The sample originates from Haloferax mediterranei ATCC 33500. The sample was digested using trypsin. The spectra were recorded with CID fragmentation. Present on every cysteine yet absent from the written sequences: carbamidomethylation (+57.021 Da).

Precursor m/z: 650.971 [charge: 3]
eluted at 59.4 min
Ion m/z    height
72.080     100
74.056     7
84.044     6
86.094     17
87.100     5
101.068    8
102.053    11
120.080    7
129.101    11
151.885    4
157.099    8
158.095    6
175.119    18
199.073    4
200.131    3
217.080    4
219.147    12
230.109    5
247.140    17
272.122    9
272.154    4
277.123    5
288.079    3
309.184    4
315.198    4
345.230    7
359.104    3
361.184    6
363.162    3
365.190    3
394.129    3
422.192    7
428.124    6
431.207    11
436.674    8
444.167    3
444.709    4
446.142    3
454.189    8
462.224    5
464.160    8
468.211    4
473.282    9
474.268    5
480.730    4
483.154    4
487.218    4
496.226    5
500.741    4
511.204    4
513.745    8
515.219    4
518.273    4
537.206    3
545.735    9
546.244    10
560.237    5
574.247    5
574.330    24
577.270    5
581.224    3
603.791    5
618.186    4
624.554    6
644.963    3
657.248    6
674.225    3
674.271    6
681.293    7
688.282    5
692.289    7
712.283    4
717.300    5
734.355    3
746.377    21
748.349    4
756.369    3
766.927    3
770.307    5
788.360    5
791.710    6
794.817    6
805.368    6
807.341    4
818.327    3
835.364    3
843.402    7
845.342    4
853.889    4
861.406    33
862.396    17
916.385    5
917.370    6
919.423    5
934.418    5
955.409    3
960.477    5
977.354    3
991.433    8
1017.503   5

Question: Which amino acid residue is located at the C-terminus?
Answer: The residue is arginine (R).

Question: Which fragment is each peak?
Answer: 175.119: y1 +R, 345.230: y3 +AV, 473.282: y4 +Q, 574.330: y5 +T, 746.377: y7 +GD, 861.406: y8 +D, 431.207: y8^2+, 960.477: y9 +V, 1017.503: y10 +G, 247.140: b2 +VF, 361.184: b3 +N, 577.270: b5 +TD, 692.289: b6 +D, 805.368: b7 +L, 934.418: b8 +E, 991.433: b9 +G, 158.095: y1-17, 843.402: y8-18, 500.741: y10-17^2+, 560.237: b5-17, 674.271: b6-18, 788.360: b7-17, 219.147: a2, 644.963: parent-18^3+, 199.073: int TD-18, 217.080: int TD, 272.122: int GVD, 72.080: imm. V, 84.044: imm. E-18, 86.094: imm. L/I, 120.080: imm. F

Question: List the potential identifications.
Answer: VFNTDDLEGVDGDTQAVR
Posterior probability: 0.99

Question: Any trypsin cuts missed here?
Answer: It has none.